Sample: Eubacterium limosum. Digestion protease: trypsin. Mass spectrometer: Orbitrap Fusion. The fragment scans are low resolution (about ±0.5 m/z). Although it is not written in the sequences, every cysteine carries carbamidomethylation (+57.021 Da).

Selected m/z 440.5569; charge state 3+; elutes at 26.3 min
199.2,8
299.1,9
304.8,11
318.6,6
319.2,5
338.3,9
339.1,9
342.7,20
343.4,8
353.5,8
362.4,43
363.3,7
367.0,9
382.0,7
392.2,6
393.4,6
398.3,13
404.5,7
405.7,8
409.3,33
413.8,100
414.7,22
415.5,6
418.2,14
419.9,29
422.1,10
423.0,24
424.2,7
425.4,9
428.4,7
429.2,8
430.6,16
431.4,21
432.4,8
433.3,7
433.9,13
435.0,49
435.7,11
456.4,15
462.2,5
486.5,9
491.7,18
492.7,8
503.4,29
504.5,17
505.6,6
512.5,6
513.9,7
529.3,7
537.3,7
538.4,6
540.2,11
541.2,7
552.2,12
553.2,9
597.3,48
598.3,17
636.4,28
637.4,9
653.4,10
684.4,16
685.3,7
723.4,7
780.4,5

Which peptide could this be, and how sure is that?
- KFFNVSGMAYR: confident, 99%

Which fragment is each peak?
mz,ion
299.1,y(5)²⁺
338.3,y(2)
342.7,y(6)²⁺
362.4,b(6)²⁺
409.3,y(3)
456.4,b(8)²⁺
491.7,b(9)²⁺
537.3,b(4)
540.2,y(4)
597.3,y(5)
598.3,y(5) iso1
636.4,b(5)
637.4,b(5) iso1
684.4,y(6)
685.3,y(6) iso1
723.4,b(6)
780.4,b(7)

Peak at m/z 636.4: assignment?
The signal at m/z 636.4 is annotated b(5): the first 5 residues (KFFNV), charge 1+.

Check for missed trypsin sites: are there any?
Number missed: 1, directly after K1.

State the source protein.
ArsC family transcriptional regulator (B2M23_02410, A0AAC9W223), residues 56 to 66; number of other genes with the same peptide: 2.